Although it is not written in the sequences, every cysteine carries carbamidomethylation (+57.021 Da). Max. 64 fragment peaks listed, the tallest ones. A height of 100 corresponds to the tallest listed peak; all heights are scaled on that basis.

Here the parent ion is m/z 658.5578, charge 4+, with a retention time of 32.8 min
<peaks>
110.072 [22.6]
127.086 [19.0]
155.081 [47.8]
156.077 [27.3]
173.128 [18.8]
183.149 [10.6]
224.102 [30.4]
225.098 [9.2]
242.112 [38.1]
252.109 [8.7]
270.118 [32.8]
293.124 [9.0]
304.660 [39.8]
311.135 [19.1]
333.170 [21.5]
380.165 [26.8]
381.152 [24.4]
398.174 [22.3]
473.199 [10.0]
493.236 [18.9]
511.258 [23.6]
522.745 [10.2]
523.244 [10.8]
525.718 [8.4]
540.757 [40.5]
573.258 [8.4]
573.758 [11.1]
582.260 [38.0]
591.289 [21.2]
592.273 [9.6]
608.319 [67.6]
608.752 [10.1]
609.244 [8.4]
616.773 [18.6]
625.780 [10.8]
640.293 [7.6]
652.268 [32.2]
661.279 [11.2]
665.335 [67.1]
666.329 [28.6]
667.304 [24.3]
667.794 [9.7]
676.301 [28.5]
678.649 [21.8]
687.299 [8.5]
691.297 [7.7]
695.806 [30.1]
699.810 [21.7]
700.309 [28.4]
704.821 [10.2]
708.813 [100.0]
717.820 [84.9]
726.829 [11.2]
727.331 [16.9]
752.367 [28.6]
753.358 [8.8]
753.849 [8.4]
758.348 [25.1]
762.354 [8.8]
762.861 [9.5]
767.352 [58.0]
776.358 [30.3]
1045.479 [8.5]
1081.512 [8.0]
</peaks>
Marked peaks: 156.077 is y1 +H | 270.118 is y2 +N | 398.174 is y3 +Q | 511.258 is y4 +L | 608.319 is y5 +P | 304.660 is y5^2 | 665.335 is y6 +G | 333.170 is y6^2 | 752.367 is y7 +S | 540.757 is y11^2 | 727.331 is b8 | 582.260 is b12^2 | 625.780 is b13^2 +S | 676.301 is b14^2 +T | 726.829 is b15^2 +T | 776.358 is b16^2 +V | 252.109 is y2-H2O | 380.165 is y3-H2O | 381.152 is y3-NH3 | 591.289 is y5-NH3 | 573.258 is b12-H2O^2 | 616.773 is b13-H2O^2 | 667.304 is b14-H2O^2 | 667.794 is b14-NH3^2 | 717.820 is b15-H2O^2 | 767.352 is b16-H2O^2 | 173.128 is a2 | 127.086 is int PG-CO | 155.081 is int PG | 224.102 is int PGS-H2O | 225.098 is int HS | 242.112 is int PGS | 473.199 is int PGSSSG | 110.072 is imm(H) | 573.758 is b12-H2O^2 M+1
Top candidate: LSGSGTHSHGNQSTTVPGSSSGPLQNH
Conf.: 0.99
Modifications: none; Formula: C106H167N37O42; Mass error: -1.8 ppm; Share of listed intensity explained: 67%; Bond coverage: 13 of 26; Stretches of unproven order: L1-S8, H9-Q12, P17-S20

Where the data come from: Sample species: Homo sapiens. Fragmented by HCD.